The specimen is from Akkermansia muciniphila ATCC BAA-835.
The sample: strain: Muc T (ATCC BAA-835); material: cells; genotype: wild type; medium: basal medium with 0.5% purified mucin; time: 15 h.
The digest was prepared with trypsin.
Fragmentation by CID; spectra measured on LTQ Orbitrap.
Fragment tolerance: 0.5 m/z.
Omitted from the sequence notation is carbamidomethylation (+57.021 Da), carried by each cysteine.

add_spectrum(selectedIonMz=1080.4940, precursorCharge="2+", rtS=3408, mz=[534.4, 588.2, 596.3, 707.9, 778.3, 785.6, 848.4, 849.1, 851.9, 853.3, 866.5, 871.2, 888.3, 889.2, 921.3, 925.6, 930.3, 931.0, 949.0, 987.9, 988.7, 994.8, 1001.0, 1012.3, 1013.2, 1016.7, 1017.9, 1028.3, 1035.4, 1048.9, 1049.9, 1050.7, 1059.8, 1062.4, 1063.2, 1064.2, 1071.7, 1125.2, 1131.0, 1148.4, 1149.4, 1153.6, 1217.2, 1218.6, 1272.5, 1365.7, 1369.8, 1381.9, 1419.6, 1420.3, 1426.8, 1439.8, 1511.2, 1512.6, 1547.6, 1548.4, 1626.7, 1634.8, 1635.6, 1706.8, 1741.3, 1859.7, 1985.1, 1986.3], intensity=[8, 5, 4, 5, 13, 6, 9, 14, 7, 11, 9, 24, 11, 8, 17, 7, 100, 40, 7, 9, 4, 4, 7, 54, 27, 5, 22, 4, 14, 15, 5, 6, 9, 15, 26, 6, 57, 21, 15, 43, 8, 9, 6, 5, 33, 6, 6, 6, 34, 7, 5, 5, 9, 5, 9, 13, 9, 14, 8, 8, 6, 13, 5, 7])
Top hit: QGDPGASQFFISFEDDLMR
How sure: firm
Alternatives: none
Modified residues: none; Formula: C95H138N24O32S; Matched intensity: 61%; Bond coverage: 12 of 18; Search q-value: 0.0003; Residues whose order the peaks leave open: Q1-G2, P4-G5, E14-D15, D16-R19
Annotated peaks: y4 (534.4) | b7-NH3 (596.3) | y6 (778.3) | y14^2 (853.3) | b9-NH3 (871.2) | b9 (888.3) | b9 iso1 (889.2) | y16-H2O^2 (921.3) | y7 (925.6) | y16^2 (930.3) | y17^2 (987.9) | y8 (1012.3) | y8 iso1 (1013.2) | b10 (1035.4) | precursor-H2O^2 (1071.7) | y9 (1125.2) | b11 (1148.4) | b11 iso1 (1149.4) | b12-NH3 (1218.6) | y10 (1272.5) | b13-NH3 (1365.7) | y11 (1419.6) | y12 (1547.6) | b15 (1626.7) | y13 (1634.8) | y16 (1859.7)